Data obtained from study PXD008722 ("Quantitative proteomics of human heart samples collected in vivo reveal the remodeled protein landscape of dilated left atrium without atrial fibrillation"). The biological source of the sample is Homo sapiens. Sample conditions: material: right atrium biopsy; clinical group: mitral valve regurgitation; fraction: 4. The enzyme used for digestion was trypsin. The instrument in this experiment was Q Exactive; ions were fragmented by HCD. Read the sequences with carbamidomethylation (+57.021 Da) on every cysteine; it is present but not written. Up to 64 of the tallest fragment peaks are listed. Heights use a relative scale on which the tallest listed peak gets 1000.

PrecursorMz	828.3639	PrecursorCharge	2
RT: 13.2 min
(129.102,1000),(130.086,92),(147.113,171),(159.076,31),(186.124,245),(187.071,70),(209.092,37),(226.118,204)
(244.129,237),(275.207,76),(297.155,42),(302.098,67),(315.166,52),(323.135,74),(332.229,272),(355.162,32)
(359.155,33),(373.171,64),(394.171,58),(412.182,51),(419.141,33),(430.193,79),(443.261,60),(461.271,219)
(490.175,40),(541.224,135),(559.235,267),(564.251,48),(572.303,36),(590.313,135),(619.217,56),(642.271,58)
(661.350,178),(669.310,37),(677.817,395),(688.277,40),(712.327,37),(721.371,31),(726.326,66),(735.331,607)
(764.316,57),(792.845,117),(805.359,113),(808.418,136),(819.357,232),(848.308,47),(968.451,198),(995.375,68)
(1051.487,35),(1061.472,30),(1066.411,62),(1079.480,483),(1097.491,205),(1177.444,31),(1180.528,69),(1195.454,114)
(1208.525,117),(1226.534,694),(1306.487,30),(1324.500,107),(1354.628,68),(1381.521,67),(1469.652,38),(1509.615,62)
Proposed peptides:
* ADDKET[Formyl]CFAEEGKK (confidence 90%)
Theoretical neutral mass: 1654.7145 Da
Explained intensity: 89%
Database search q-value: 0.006
From protein: Albumin (ALB, P02768)
Taxon: Homo sapiens
Order taken from the database: none
Peak labels:
147.11  y1
275.21  y2
332.23  y3
461.27  y4
590.31  y5
661.35  y6
808.42  y7
968.45  y8
1097.49  y9
1226.53  y10
1354.63  y11
677.82  y11(2+)
1469.65  y12
735.33  y12(2+)
792.85  y13(2+)
187.07  b2
302.10  b3
430.19  b4
559.24  b5
688.28  b6
848.31  b7
995.38  b8
1066.41  b9
1195.45  b10
1324.50  b11
1381.52  b12
1509.62  b13
129.10  y1-H2O
130.09  y1-NH3
443.26  y4-H2O
572.30  y5-H2O
1079.48  y9-H2O
1208.53  y10-H2O
669.31  y11-NH3(2+)
726.33  y12-H2O(2+)
412.18  b4-H2O
541.22  b5-H2O
1177.44  b10-H2O
1306.49  b11-H2O
159.08  a2
819.36  precursor-H2O(2+)
186.12  internal GK
244.13  internal DK
297.16  internal EGK-H2O
315.17  internal EGK
355.16  internal DKE-H2O
359.16  internal DDK
373.17  internal DKE